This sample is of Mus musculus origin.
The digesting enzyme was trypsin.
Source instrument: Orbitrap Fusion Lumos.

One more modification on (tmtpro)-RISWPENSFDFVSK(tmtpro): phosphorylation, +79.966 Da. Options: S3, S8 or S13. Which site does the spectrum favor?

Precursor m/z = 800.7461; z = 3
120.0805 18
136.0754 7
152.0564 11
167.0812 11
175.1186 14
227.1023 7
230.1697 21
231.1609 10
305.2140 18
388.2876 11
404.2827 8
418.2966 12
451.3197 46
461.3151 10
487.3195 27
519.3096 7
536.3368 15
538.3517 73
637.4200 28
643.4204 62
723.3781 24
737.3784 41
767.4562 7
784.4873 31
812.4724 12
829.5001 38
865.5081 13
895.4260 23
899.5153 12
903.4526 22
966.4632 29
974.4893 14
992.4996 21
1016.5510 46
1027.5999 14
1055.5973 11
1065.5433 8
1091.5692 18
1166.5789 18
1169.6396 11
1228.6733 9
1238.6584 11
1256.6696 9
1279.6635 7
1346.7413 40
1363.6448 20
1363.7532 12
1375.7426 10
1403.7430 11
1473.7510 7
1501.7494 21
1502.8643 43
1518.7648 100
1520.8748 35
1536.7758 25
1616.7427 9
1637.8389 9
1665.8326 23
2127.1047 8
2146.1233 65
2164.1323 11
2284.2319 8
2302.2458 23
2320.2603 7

The position is S3, as in (tmtpro)-RIS(ph)WPENSFDFVSK(tmtpro). A fit to y10^2 at 737.3784 and y10 at 1473.7510 is obtained with S3 and not with S8. Compatible with y2 at 538.3517, y10^2 at 737.3784 and y4 at 784.4873: S3. Not compatible: S13.

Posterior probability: 99%
Annotated peaks:
mz,ion
120.0805,F immonium
227.1023,int. PE
231.1609,b1^2
305.2140,intact tag
451.3197,y1
461.3151,b1
538.3517,y2
637.4200,y3
643.4204,b3-H3PO4
737.3784,y10^2
767.4562,y4-NH3
784.4873,y4
829.5001,b4-H3PO4
899.5153,y5
1055.5973,b6-H3PO4
1169.6396,b7-H3PO4
1256.6696,b8-H3PO4
1403.7430,b9-H3PO4
1473.7510,y10
1518.7648,b10-H3PO4
1616.7427,b10
1665.8326,b11-H3PO4